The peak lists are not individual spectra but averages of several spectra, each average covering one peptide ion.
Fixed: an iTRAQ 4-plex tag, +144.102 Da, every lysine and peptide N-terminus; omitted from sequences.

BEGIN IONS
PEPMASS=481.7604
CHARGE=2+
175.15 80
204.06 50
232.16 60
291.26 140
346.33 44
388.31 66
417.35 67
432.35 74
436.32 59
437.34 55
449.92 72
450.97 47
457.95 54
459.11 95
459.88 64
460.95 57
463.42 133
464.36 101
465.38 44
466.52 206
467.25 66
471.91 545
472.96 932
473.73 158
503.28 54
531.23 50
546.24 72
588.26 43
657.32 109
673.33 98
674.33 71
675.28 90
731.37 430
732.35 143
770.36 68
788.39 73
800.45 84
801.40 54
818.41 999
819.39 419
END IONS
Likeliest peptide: SGGANGSIR (very high, 99%)
PTMs: only the fixed ones; Calculated mass: 961.5063 Da; Bonds covered: 6 of 8; Protein: Thylakoid lumenal 29 kDa protein, chloroplastic (TL29, P82281); Species: Arabidopsis thaliana
Fragment matches: 175.15: y1, 432.35: y4, 546.24: y5, 731.37: y8, 232.16: b1, 417.35: b4, 531.23: b5, 588.26: b6, 675.28: b7, 788.39: b8, 770.36: b8-18, 204.06: a1, 503.28: a5, 657.32: b7-18 or y7-17, 472.96: parent-18^2+, 732.35: y8 13C

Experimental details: In terms of species, the sample is from Arabidopsis thaliana. Precursors were fragmented using CID. Fragment tolerance: 0.5 m/z.